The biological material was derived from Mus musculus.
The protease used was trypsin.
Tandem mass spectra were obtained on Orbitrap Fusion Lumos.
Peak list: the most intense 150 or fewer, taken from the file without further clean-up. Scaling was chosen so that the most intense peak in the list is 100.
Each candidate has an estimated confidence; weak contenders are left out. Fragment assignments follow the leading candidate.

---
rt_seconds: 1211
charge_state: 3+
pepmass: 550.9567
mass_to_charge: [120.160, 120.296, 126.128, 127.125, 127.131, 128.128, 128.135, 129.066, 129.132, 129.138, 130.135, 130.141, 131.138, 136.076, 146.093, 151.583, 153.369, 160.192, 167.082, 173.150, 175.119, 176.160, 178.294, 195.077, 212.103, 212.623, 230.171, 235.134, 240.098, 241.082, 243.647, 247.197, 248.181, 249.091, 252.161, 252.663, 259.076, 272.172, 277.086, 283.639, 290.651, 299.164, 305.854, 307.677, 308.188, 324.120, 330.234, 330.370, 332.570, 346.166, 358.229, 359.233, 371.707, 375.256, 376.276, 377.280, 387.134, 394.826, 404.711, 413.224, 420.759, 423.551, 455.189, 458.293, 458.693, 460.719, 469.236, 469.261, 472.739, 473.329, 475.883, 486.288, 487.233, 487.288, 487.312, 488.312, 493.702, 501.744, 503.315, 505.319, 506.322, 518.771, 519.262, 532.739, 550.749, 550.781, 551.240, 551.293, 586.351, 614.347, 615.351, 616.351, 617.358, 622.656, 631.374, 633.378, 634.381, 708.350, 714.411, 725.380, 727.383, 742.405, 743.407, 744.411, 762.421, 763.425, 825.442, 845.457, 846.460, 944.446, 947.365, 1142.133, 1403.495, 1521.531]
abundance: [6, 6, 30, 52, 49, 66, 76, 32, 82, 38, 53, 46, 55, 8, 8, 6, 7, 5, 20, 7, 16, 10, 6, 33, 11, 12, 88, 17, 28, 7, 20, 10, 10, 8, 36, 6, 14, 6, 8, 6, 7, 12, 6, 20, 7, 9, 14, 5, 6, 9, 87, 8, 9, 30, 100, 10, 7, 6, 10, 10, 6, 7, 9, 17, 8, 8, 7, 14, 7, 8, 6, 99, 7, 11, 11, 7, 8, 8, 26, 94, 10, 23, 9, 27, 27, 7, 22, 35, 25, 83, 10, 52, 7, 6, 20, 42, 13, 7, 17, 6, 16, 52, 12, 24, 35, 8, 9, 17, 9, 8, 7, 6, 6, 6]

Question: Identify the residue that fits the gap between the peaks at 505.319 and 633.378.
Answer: The step is 128.059; glutamine (Q) has residue mass 128.059 and matches it.

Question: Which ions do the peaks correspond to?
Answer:
376.276 → y1
505.319 → y2
633.378 → y3
762.421 → y4
519.262 → y6^2
358.229 → b1
486.288 → b2
614.347 → b3
742.405 → b4
487.312 → y2-18
616.351 → y3-17
308.188 → y3-18^2
744.411 → y4-18
845.457 → y5-64
469.261 → b2-17
725.380 → b4-17
825.442 → b5-64
330.234 → a1
458.293 → a2
586.351 → a3
714.411 → a4
249.091 → int. M[Oxidation]E-28
259.076 → int. M[Oxidation]E-18
277.086 → int. M[Oxidation]E
230.171 → intact tag
126.128 → reporter
127.125 → reporter
127.131 → reporter
128.128 → reporter
128.135 → reporter
129.132 → reporter
129.138 → reporter
130.135 → reporter
130.141 → reporter
131.138 → reporter
359.233 → b1+i
377.280 → y1+i
487.288 → b2+i
488.312 → y2-18+i
506.322 → y2+i
615.351 → b3+i
617.358 → y3-17+i
634.381 → y3+i
743.407 → b4+i
763.425 → y4+i
846.460 → y5-64+i

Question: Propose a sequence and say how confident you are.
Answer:
* [TMT6plex]-QQQQM[Oxidation]EQEK[TMT6plex], 0.99

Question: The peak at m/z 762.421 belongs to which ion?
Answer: m/z 762.421 is due to y4, that is, the last 4 residues (EQEK), charge 1+.

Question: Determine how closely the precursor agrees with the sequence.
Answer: The deviation from the calculated m/z of 550.9556 is +2.1 ppm.